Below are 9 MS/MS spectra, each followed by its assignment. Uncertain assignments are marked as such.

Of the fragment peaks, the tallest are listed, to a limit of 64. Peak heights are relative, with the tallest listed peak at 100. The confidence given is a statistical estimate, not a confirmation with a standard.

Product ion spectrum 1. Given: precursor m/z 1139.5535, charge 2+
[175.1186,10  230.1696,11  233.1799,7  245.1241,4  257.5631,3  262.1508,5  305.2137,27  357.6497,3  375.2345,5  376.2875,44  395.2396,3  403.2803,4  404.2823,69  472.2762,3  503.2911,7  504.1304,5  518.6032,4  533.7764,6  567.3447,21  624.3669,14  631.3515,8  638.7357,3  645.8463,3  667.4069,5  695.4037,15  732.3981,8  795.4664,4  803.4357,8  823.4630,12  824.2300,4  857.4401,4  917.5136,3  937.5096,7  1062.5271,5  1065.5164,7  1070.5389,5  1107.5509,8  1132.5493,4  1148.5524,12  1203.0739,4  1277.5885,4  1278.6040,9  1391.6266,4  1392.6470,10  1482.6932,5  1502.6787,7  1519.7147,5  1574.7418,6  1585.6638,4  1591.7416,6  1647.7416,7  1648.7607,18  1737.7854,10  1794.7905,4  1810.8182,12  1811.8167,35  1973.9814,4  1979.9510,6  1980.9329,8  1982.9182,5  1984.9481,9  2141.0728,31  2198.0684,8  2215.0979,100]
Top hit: [+304.2071]-VYGAQNEM[+15.9949]C[+45.9877]LATQQLSR [high]
Peak assignments: 175.1186 y1; 245.1241 y2-NH3; 262.1508 y2; 305.2137 whole tag; 375.2345 y3; 376.2875 a1; 404.2823 b1; 503.2911 y4; 567.3447 b2; 624.3669 b3; 631.3515 y5; 667.4069 a4; 695.4037 b4; 732.3981 y6; 795.4664 a5; 803.4357 y7; 823.4630 b5; 937.5096 b6; 1065.5164 y9; 1107.5509 precursor-CH4SO++; 1148.5524 y10-CH4SO; 1277.5885 y11-CH4SO; 1482.6932 b11-CH4SO; 1647.7416 b12; 1810.8182 y16-CH4SO

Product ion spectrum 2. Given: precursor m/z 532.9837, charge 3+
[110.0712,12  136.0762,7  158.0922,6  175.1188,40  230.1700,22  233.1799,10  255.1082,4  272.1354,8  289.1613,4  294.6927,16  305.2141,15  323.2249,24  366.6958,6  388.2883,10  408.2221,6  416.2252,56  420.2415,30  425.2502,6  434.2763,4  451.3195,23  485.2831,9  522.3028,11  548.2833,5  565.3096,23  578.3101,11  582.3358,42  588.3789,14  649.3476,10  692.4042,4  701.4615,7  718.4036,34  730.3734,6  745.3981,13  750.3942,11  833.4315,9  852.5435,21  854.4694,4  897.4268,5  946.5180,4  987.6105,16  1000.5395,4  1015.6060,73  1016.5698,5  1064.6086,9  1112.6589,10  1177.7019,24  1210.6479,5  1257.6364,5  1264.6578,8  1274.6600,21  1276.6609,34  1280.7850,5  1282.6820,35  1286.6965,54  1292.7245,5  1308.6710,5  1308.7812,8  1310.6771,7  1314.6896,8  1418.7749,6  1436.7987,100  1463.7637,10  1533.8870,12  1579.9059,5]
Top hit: [+304.2071]-DK[+304.2071]YPPVNR [very high]
PTMs: a TMTpro tag on the N-terminus and a TMTpro tag on K2
Molecular formula: C60[13C]14H119N15[15N]4O19
Calculated mass: 1595.9281 Da
Peak assignments: 136.0762 imm. Y; 158.0922 y1-NH3; 175.1188 y1; 272.1354 y2-NH3; 289.1613 y2; 305.2141 whole tag; 408.2221 internal PPVN; 420.2415 b1; 485.2831 y4; 565.3096 y5-NH3; 582.3358 y5; 745.3981 y6; 852.5435 b2; 987.6105 a3; 1015.6060 b3; 1112.6589 b4; 1177.7019 y7; 1280.7850 a6; 1308.7812 b6

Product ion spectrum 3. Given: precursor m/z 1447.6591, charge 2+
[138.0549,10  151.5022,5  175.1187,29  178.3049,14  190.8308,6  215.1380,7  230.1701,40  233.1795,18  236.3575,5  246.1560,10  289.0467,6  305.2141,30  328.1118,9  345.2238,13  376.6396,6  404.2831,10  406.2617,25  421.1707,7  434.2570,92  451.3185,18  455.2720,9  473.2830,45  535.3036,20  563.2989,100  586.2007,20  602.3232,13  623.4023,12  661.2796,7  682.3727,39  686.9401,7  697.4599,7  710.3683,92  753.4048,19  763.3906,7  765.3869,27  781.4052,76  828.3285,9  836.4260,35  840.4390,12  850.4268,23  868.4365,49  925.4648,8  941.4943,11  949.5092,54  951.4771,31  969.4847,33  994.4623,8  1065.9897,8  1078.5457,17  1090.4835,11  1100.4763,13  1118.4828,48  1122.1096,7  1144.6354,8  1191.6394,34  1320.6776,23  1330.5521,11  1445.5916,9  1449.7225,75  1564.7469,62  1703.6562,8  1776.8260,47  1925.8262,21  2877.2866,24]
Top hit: [+304.2071]-EEFASTC[+45.9877]PDDEEIELAYEQVAR [high]
Peak assignments: 175.1187 y1; 246.1560 y2; 305.2141 whole tag; 328.1118 internal PDD; 345.2238 y3; 406.2617 a1; 421.1707 internal YEQ; 434.2570 b1; 455.2720 y4-H2O; 473.2830 y4; 535.3036 a2; 563.2989 b2; 586.2007 internal PDDEE; 602.3232 y5; 682.3727 a3; 710.3683 b3; 753.4048 a4; 763.3906 b4-H2O; 765.3869 y6; 781.4052 b4; 836.4260 y7; 840.4390 a5; 850.4268 b5-H2O; 868.4365 b5; 941.4943 a6; 949.5092 y8; 951.4771 b6-H2O; 969.4847 b6; 1078.5457 y9; 1090.4835 a7; 1100.4763 b7-H2O; 1118.4828 b7; 1191.6394 y10; 1320.6776 y11; 1330.5521 b9; 1445.5916 b10; 1449.7225 y12; 1564.7469 y13; 1776.8260 y15; 1925.8262 y16

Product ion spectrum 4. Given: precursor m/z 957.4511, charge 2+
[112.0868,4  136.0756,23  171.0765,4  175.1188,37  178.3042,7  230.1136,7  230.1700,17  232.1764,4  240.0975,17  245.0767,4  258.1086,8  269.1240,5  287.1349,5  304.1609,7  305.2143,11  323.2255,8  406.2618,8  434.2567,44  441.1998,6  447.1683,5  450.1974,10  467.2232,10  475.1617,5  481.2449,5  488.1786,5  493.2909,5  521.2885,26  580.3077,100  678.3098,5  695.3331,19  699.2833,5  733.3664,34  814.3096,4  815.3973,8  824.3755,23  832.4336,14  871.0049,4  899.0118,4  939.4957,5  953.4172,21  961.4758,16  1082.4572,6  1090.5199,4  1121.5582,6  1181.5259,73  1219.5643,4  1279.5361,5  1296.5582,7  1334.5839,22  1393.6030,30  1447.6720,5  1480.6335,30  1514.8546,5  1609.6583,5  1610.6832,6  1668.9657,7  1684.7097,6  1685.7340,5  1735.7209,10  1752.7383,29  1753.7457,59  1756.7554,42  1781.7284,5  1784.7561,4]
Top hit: [+304.2071]-ESPDVEEEDLYER [very high]
PTMs: a TMTpro tag on the N-terminus
Molecular formula: C75[13C]7H125N17[15N]2O33
Calculated mass: 1912.8863 Da
Peak assignments: 112.0868 imm. R-NH3; 136.0756 imm. Y; 175.1188 y1; 245.0767 internal ED; 287.1349 y2-NH3; 304.1609 y2; 305.2143 whole tag; 406.2618 a1; 434.2567 b1; 441.1998 internal PDVE; 450.1974 y3-NH3; 467.2232 y3; 493.2909 a2; 521.2885 b2; 580.3077 y4; 678.3098 y5-NH3; 695.3331 y5; 699.2833 internal PDVEEE; 733.3664 b4; 824.3755 y6; 832.4336 b5; 953.4172 y7; 961.4758 b6; 1082.4572 y8; 1090.5199 b7; 1181.5259 y9; 1219.5643 b8; 1279.5361 y10-NH3; 1296.5582 y10; 1334.5839 b9; 1393.6030 y11; 1447.6720 b10; 1480.6335 y12

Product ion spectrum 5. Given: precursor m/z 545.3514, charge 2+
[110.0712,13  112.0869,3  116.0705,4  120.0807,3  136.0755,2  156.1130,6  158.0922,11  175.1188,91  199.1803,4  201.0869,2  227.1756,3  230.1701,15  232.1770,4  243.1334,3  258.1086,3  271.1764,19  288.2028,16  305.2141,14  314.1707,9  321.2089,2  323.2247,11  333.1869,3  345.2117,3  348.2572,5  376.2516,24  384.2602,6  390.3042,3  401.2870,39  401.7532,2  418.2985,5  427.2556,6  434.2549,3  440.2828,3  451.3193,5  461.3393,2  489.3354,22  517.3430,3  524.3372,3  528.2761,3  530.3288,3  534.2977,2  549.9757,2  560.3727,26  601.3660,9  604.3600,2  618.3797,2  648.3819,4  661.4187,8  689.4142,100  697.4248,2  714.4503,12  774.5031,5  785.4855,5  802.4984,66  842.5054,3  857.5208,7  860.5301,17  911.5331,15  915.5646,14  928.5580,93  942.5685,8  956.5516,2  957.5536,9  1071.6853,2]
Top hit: [+304.2071]-AIAELIR [low]; else [+304.2071]-ALAELLR [low]
Peak assignments for the leading candidate: 112.0869 imm. R-NH3; 158.0922 y1-NH3; 175.1188 y1; 199.1803 internal LI-CO; 201.0869 internal AE; 227.1756 internal LI; 243.1334 internal EL; 271.1764 y2-NH3; 288.2028 y2; 305.2141 whole tag; 314.1707 internal IAE; 348.2572 a1; 376.2516 b1; 384.2602 y3-NH3; 401.2870 y3; 427.2556 internal IAEL; 461.3393 a2; 489.3354 b2; 530.3288 y4; 560.3727 b3; 601.3660 y5; 661.4187 a4; 689.4142 b4; 697.4248 y6-NH3; 714.4503 y6; 774.5031 a5; 802.4984 b5

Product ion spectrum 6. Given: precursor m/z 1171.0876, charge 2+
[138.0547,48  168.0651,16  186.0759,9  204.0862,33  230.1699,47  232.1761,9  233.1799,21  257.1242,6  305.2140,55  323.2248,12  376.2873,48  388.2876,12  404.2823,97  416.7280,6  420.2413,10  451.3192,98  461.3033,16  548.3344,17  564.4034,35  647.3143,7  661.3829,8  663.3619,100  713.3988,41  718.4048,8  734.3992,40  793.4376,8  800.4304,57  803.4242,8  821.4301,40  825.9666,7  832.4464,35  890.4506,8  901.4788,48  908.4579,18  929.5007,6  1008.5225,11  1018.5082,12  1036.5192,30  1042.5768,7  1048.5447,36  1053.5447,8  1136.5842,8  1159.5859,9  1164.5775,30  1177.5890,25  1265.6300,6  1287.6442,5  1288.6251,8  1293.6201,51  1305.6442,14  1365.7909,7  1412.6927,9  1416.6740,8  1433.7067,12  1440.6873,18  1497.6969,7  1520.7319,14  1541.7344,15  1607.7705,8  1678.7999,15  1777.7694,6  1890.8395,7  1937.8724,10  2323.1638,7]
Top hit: [+304.2071]-VGSDASSQQEFTSC[+45.9877]LK[+304.2071] [high]
Peak assignments: 257.1242 internal QQ; 305.2140 whole tag; 376.2873 a1; 404.2823 b1; 451.3192 y1; 461.3033 b2; 548.3344 b3; 564.4034 y2; 663.3619 b4; 713.3988 y3; 734.3992 b5; 793.4376 a6; 800.4304 y4; 803.4242 b6-H2O; 821.4301 b6; 890.4506 b7-H2O; 901.4788 y5; 908.4579 b7; 1008.5225 a8; 1018.5082 b8-H2O; 1036.5192 b8; 1048.5447 y6; 1136.5842 a9; 1159.5859 y7-H2O; 1164.5775 b9; 1177.5890 y7; 1265.6300 a10; 1287.6442 y8-H2O; 1288.6251 y8-NH3; 1293.6201 b10; 1305.6442 y8; 1412.6927 a11; 1416.6740 y9-NH3; 1433.7067 y9; 1440.6873 b11; 1520.7319 y10; 1541.7344 b12; 1607.7705 y11; 1678.7999 y12; 1777.7694 b14; 1890.8395 b15; 1937.8724 y15

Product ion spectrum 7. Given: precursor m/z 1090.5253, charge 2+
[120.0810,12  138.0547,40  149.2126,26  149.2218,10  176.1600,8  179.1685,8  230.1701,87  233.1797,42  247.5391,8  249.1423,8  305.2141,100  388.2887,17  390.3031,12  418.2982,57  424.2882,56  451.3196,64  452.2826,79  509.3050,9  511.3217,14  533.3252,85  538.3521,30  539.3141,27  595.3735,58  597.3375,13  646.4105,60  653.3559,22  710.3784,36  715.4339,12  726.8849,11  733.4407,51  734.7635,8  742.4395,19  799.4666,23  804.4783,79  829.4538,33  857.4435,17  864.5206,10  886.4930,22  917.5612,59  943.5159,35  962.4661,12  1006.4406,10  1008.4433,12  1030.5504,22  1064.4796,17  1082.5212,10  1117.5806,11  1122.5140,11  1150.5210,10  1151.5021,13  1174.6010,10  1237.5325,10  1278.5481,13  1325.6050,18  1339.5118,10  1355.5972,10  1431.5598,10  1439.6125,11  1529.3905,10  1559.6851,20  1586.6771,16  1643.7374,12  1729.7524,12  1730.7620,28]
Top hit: [+304.2071]-FSGGGFC[+45.9877]GSSGSGFGSK[+304.2071] [high]
Peak assignments: 120.0810 imm. F; 305.2141 whole tag; 424.2882 a1; 451.3196 y1; 452.2826 b1; 511.3217 a2; 538.3521 y2; 539.3141 b2; 595.3735 y3; 653.3559 b4; 710.3784 b5; 742.4395 y4; 799.4666 y5; 829.4538 a6; 857.4435 b6; 886.4930 y6; 943.5159 y7; 1006.4406 b7; 1030.5504 y8; 1117.5806 y9; 1174.6010 y10; 1237.5325 b10

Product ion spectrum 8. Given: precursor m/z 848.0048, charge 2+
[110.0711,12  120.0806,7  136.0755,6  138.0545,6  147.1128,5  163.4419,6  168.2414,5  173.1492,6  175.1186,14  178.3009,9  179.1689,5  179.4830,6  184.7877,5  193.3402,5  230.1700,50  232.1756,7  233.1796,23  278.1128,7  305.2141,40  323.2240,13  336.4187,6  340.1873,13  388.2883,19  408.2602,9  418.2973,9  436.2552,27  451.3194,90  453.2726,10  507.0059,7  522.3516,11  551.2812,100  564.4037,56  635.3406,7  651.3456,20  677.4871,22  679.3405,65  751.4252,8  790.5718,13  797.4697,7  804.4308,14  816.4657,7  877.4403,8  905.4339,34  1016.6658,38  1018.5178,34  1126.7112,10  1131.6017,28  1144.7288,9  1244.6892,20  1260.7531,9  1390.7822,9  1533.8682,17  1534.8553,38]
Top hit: [+304.2071]-MDQPELILK[+304.2071] [very high]
PTMs: a TMTpro tag on the N-terminus and a TMTpro tag on K9
Molecular formula: C64[13C]14H133N13[15N]4O21S
Calculated mass: 1693.9934 Da
Peak assignments: 305.2141 whole tag; 340.1873 internal PEL; 408.2602 a1; 436.2552 b1; 451.3194 y1; 453.2726 internal PELI; 551.2812 b2; 564.4037 y2; 651.3456 a3; 677.4871 y3; 679.3405 b3; 790.5718 y4; 877.4403 a5; 905.4339 b5; 1016.6658 y6; 1018.5178 b6; 1126.7112 y7-H2O; 1131.6017 b7; 1144.7288 y7; 1244.6892 b8

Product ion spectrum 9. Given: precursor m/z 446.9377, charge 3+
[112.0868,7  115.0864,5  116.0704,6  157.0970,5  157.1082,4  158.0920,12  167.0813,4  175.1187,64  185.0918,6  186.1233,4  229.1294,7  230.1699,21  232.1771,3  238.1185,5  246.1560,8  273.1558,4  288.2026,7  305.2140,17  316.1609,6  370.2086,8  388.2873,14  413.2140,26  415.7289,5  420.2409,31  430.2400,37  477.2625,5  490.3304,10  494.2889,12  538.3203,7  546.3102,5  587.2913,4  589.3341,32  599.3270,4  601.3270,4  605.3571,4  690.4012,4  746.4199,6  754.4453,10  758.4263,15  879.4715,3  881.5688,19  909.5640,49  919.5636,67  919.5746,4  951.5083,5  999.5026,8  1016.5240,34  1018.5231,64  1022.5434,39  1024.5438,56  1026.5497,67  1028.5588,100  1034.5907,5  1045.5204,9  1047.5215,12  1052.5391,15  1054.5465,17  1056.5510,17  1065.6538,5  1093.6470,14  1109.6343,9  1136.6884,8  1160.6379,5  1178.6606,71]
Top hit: [+304.2071]-DGK[+304.2071]PSAR [high]
PTMs: a TMTpro tag on the N-terminus and a TMTpro tag on K3
Molecular formula: C45[13C]14H101N13[15N]4O17
Calculated mass: 1337.7912 Da
Peak assignments: 112.0868 imm. R-NH3; 157.1082 y1-H2O; 158.0920 y1-NH3; 175.1187 y1; 229.1294 y2-NH3; 246.1560 y2; 305.2140 whole tag; 316.1609 y3-NH3; 413.2140 y4-NH3; 420.2409 b1; 430.2400 y4; 477.2625 b2; 538.3203 b5-H2O++; 881.5688 a3; 909.5640 b3; 919.5636 y6; 1065.6538 a5; 1093.6470 b5

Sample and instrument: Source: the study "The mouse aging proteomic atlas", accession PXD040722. Material from Mus musculus was analysed. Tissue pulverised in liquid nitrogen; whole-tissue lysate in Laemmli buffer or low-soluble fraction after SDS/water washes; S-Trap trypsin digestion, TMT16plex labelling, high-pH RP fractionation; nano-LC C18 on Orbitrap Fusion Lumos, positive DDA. The peptides result from digestion with trypsin. The measurements were made on Orbitrap Fusion Lumos.